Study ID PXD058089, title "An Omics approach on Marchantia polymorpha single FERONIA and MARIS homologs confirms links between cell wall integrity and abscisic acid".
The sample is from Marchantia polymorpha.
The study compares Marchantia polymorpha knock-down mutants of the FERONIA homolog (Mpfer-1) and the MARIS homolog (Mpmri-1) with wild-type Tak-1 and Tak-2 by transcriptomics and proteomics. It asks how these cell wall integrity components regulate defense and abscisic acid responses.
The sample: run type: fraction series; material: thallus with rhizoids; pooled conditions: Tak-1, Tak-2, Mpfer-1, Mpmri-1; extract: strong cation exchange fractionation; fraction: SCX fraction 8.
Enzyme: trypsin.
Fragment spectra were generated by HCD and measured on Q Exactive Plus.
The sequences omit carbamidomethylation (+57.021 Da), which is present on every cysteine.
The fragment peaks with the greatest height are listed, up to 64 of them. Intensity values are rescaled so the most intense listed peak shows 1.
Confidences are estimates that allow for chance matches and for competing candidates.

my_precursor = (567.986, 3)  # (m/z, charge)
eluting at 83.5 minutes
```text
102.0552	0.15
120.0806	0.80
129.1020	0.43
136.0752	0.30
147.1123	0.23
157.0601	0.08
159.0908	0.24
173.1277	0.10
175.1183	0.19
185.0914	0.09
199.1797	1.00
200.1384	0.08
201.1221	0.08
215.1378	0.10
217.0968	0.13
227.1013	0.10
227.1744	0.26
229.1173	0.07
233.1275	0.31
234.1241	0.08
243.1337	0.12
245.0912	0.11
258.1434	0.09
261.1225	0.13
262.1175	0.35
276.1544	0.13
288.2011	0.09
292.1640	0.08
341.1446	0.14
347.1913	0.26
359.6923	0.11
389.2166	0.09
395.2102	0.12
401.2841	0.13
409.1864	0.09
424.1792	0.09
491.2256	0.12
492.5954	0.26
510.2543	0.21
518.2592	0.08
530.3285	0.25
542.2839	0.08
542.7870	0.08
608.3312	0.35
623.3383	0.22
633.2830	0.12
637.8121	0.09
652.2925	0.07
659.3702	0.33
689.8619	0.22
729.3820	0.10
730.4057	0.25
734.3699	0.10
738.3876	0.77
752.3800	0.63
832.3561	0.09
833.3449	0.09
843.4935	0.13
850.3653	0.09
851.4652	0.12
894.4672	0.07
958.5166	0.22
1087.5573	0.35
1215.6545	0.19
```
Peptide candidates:
1. LLPYKEDLAEELLR, 0.99
Mods: none | Formula: C78H128N18O24 | Monoisotopic mass: 1700.9349 Da | Explained intensity: 54% | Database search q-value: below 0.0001 | Protein: SEC7 domain-containing protein (AXG93_2446s1170, A0A176W8N8) | Residues: 1134-1147 | Species: Marchantia polymorpha | Precursor neutral mass: 1700.936 Da
Identified fragments:
102.06 imm(E)
136.08 imm(Y)
175.12 y1
199.18 a2
201.12 internal DL-28
215.14 internal EL-28
227.17 b2
229.12 internal DL
233.13 internal PY-28
243.13 internal EL
258.14 internal KE
261.12 internal PY
288.20 y2
292.16 internal YK
389.22 internal PYK
401.28 y3
492.60 y12(3+)
518.26 internal PYKE
530.33 y4
608.33 y10(2+)
633.28 internal PYKED
659.37 y5
689.86 y11(2+)
729.38 y12-18(2+)
730.41 y6
738.39 y12(2+)
843.49 y7
958.52 y8
1087.56 y9
1215.65 y10
Likely co-fragmented peptide: FNFPENTVELYAEK (3+, m/z 567.61): y1 147.11, b2 262.12, y2 276.15, y3 347.19, b3 409.19, y4 510.25, y5 623.34, y6 752.38, b7 850.37